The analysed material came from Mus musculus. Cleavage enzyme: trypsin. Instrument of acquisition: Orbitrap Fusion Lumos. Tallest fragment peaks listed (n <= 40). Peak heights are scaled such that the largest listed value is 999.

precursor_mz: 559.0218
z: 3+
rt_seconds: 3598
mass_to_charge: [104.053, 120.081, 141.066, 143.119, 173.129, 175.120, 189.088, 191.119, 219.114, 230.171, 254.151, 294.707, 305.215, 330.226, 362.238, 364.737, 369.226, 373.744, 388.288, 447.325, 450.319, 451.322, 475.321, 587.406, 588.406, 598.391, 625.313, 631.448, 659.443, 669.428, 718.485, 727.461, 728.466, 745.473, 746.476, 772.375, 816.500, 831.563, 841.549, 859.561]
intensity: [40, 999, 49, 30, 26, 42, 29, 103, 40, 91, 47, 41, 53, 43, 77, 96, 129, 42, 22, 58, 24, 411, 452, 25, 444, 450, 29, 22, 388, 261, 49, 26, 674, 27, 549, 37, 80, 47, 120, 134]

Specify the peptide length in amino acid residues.
Its length is 10 residues.

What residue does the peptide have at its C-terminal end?
K, that is, lysine.

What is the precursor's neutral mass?
Neutral mass = 3 × (m/z − 1.00728) = 1674.044 Da.

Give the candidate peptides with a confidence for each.
(+304.21)-GLLASLFAFK(+304.21)
Probability: 99%
Runners-up: -

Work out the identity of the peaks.
120.081 is Imm-F, 191.119 is internal FA-CO, 219.114 is internal FA, 305.215 is cleaved tag, 362.238 is b1, 447.325 is a2, 451.322 is y1, 475.321 is b2, 588.406 is b3, 598.391 is y2, 631.448 is a4, 659.443 is b4, 669.428 is y3, 718.485 is a5, 728.466 is b5-H2O, 746.476 is b5, 816.500 is y4, 831.563 is a6, 841.549 is b6-H2O, 859.561 is b6

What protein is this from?
Phospholipid transfer protein C2CD2L (C2cd2l, Q80X80), residues 87 to 96 (other genes whose proteins hold it: 1).

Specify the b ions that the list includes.
b1, b2, b3, b4, b5 and b6.

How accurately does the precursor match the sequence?
Computed m/z 559.0195, giving +4.2 ppm error.